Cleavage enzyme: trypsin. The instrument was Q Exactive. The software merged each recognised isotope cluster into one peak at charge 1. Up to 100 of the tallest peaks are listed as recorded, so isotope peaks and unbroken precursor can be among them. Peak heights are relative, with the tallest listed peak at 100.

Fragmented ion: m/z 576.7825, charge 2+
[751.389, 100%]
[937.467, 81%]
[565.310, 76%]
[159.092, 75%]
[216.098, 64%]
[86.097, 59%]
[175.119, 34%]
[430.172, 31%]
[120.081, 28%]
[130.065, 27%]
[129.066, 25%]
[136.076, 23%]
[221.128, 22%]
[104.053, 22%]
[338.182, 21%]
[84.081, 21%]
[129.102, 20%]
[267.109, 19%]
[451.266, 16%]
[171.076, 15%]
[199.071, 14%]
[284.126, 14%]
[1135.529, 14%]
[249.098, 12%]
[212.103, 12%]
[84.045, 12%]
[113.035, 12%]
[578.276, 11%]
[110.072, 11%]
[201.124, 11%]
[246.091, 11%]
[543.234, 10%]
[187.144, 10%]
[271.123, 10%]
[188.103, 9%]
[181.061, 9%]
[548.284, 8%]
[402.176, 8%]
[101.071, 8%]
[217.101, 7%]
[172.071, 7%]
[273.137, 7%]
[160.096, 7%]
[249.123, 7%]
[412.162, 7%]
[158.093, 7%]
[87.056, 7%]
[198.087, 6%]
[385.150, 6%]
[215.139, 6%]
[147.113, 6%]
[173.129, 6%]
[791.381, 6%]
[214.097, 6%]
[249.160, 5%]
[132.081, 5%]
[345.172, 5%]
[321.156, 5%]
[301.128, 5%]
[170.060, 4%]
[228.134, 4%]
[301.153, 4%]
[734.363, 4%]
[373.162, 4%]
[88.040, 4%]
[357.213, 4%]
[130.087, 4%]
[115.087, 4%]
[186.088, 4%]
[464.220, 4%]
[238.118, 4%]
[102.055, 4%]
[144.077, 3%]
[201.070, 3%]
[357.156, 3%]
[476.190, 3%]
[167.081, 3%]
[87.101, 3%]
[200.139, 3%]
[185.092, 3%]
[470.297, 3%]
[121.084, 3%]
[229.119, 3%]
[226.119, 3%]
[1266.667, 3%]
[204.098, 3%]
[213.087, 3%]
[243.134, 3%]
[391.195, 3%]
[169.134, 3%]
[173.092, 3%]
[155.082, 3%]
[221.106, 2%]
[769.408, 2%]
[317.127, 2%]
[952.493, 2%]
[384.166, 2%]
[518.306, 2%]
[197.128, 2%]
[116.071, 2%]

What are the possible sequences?
TNWWNLYR (99%)

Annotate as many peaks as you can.
751.389 y5, 937.467 y6, 565.310 y4, 159.092 imm. W, 216.098 b2, 86.097 imm. L/I, 175.119 y1, 136.076 imm. Y, 338.182 y2, 451.266 y3, 199.071 b2-17, 188.103 a2, 548.284 y4-17, 402.176 b3, 217.101 b2 13C, 273.137 NW-28 internal, 160.096 imm. W 13C, 158.093 y1-17, 87.056 imm. N, 198.087 b2-18, 385.150 b3-17, 321.156 y2-17, 301.128 NW internal, 228.134 NL internal, 734.363 y5-17, 87.101 imm. L/I 13C, 200.139 NL-28 internal, 391.195 NLY internal, 384.166 b3-18